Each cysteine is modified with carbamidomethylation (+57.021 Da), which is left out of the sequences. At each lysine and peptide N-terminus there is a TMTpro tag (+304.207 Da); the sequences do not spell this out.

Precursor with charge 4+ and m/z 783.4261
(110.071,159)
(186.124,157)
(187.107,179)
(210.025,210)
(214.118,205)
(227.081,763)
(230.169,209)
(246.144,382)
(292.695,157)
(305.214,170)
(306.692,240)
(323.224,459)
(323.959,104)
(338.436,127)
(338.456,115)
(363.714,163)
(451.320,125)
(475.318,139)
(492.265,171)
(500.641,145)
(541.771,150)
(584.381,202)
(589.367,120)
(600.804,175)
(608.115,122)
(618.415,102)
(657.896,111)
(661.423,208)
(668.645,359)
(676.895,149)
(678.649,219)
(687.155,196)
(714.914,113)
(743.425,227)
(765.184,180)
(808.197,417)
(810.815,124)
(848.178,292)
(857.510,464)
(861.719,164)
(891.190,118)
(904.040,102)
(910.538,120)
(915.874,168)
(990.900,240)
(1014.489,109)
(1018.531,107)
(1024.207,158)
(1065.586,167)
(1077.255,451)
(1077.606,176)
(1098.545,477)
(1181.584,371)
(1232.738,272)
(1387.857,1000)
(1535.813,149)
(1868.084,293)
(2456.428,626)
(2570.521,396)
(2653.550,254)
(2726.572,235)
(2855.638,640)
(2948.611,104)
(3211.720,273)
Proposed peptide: LGHNEQDTPAM[Oxidation]TQPLMYKK
Est. probability: 0.90
Other possibilities: nothing close
Modifications: oxidation on M11
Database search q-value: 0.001
Precursor neutral mass: 3129.675 Da
Order not fixed by the main ion series: L1-G2, E5-Q6, T8-Q13, P14-L15, M16-K18
Assignments:
  1387.857 y6
  1098.545 b7
  1181.584 b8-18
  1868.084 y11-64
  306.692 b3^2+
  584.381 a3
  492.265 b6^2+
  305.214 tag ion
  1065.586 y13-18^2+
  363.714 b4^2+
  110.071 imm. H
  475.318 b2
  451.320 y1
  589.367 y4^2+

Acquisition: The digesting enzyme was trypsin. What were the spectra measured on? Orbitrap Exploris 480. Peaks come from MaxQuant's processed lists, in which most multiply charged fragments are given as 1+.